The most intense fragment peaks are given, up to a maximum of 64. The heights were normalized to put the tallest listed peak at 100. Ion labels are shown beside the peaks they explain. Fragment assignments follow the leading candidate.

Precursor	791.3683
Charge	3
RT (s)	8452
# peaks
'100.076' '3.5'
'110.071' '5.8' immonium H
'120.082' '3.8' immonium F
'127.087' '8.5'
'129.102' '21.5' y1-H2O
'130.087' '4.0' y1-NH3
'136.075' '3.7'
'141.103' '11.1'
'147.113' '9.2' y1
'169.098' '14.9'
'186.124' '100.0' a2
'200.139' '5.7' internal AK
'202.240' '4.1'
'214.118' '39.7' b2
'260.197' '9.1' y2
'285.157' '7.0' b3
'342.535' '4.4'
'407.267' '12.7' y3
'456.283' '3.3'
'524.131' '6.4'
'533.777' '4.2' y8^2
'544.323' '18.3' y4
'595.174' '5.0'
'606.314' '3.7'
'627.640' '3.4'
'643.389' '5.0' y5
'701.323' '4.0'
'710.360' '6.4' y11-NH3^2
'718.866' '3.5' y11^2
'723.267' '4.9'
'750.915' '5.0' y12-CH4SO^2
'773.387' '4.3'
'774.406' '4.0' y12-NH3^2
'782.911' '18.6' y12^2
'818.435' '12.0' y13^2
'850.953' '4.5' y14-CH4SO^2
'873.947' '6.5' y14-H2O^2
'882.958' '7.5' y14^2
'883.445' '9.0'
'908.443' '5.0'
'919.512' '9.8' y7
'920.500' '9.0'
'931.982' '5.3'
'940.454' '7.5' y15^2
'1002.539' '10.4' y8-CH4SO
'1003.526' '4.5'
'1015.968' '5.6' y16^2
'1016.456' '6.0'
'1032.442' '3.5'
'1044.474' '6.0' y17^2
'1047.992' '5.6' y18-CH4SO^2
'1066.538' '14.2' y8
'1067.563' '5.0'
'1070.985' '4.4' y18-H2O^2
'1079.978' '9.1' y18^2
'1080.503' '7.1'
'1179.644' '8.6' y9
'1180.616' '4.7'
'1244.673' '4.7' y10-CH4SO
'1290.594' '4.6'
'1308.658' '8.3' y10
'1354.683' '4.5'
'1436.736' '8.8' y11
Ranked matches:
1) NVAGC[Trioxidation]DEAKQEIM[Oxidation]EFVHFLK - 0.90
Chemical formula: C102H158N26O35S2
Monoisotopic mass: 2371.0824 Da
Precursor error: +0.3 ppm
Backbone bonds with an ion: 17 of 19
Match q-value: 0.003
Organism: Saccharomyces cerevisiae
Stretches of unproven order: N1-V2, E14-F15

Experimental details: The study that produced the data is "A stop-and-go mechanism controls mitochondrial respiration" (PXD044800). Organism of origin: Saccharomyces cerevisiae. Experimental condition: material: mitochondria. Enzymatic digestion was performed using trypsin. The measurements were made on Orbitrap Exploris 480.